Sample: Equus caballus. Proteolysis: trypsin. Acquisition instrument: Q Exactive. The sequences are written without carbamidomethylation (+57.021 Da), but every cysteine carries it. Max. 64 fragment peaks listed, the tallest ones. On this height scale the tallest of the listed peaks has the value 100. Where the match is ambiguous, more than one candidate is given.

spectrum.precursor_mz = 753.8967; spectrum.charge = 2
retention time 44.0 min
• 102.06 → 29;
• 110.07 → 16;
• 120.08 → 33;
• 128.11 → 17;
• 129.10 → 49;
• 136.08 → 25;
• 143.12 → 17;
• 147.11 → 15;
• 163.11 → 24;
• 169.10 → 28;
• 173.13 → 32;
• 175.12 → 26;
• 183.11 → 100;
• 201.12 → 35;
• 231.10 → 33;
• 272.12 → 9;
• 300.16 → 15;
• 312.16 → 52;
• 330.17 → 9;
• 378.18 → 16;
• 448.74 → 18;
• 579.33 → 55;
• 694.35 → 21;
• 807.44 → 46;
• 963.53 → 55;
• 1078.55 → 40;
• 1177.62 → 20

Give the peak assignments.
175.12 = y1 +R, 579.33 = y5, 694.35 = y6 +D, 807.44 = y7 +L, 963.53 = y9 +GV, 1078.55 = y10 +D, 1177.62 = y11 +V, 201.12 = b2 +VT, 330.17 = b3 +E, 378.18 = y3-NH3, 183.11 = b2-H2O, 312.16 = b3-H2O, 173.13 = a2, 231.10 = internal TE, 272.12 = internal VDG, 300.16 = internal LDA, 102.06 = immonium E, 136.08 = immonium Y

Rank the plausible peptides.
VTEVDGVLDALYGR, 99%

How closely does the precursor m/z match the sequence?
From the calculated m/z, 753.8936, an error of +4.2 ppm follows.

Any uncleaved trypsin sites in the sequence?
None.

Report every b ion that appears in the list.
b2 and b3.